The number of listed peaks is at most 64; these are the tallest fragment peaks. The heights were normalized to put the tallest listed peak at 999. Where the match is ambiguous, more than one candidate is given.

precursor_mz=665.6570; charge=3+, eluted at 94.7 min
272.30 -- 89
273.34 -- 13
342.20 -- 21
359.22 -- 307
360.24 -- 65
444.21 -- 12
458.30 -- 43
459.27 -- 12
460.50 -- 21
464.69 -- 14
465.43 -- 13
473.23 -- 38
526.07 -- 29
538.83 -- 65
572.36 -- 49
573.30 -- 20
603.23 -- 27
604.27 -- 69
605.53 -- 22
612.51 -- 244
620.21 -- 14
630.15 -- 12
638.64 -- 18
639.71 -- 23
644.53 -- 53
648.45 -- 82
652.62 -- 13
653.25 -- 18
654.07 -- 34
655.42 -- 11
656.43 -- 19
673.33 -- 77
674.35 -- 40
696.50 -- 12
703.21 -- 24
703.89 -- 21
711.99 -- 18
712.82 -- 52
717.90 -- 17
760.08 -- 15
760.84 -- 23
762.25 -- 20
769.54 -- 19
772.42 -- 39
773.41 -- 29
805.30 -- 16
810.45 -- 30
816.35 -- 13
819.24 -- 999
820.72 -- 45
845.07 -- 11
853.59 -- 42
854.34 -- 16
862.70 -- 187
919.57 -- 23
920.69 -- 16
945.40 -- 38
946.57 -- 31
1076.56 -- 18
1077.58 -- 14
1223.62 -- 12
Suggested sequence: [TMT6plex]-TLC[Carbamidomethyl]PDEMM[Oxidation]VTNVSPR
Assignment confidence: very strong
Next best: n/a
Mods: a TMT 6/10/11-plex tag on the N-terminus, carbamidomethylation on C3 and oxidation on M8; Mass error: +0.9 ppm; Intensity explained: 74%; Bonds covered: 9 of 14; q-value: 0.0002; Taxon: Paratrimastix pyriformis; Measured neutral mass: 1993.949 Da
Peak assignments: b12++ (819.24); y3 (359.22); b8++ (612.51); b13++ (862.70); y2 (272.30); y6 (673.33); b3 (604.27); b7++ (538.83); y3 isotope (360.24); y5 (572.36); y4 (458.30); b13-H2O++ (853.59); y6 isotope (674.35); y7 (772.42); b6 (945.40); b8-H2O++ (603.23); y8 (919.57); y3-NH3 (342.20); y8++ (460.50); y5 isotope (573.30); y8 isotope (920.69); y4 isotope (459.27)

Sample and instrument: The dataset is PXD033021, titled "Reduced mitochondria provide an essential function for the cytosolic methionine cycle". Source species: Paratrimastix pyriformis. Sample conditions: material: cells; tmt channels: differential centrifugation subcellular fractions (LOPIT). Enzymatic digestion was performed using trypsin. The fragmentation method was CID, and the measurements were made on Orbitrap Fusion. Low-resolution MS/MS; allow 0.5 m/z on fragment masses.